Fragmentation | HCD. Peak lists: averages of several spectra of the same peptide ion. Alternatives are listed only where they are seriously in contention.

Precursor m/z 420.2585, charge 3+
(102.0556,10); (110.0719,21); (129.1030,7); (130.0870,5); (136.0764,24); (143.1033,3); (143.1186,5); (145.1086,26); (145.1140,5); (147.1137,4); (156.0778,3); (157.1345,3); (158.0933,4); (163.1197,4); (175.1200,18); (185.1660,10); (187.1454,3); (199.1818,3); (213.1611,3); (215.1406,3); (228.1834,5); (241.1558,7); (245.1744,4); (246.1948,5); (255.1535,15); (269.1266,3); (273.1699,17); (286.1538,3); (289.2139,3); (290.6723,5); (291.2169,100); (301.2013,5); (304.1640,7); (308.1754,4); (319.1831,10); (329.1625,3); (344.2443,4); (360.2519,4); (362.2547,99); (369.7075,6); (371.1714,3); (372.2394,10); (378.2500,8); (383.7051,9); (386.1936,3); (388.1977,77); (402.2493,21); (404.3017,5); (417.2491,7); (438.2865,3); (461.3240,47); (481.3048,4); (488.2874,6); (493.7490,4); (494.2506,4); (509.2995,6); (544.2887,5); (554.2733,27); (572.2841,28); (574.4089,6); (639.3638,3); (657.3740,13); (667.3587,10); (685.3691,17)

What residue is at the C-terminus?
The residue is lysine (K).

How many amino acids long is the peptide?
It contains 9 residues.

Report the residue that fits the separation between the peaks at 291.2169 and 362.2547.
Observed 71.0378, residue mass 71.0371, matched to alanine (A).

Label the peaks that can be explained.
291.2169: y1, 362.2547: y2, 388.1977: b2, 461.3240: y3, 572.2841: b4, 554.2733: b4-H2O, 145.1086: cleaved tag, 685.3691: b5, 273.1699: b1, 657.3740: a5, 667.3587: b5-H2O, 185.1660: internal-IV-CO, 574.4089: y4, 544.2887: a4, 245.1744: a1, 344.2443: y2-H2O, 371.1714: b2-NH3, 213.1611: internal-IV

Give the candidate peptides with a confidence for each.
[iTRAQ4plex]-QDPSLIVAK[iTRAQ4plex] (prob. 99%)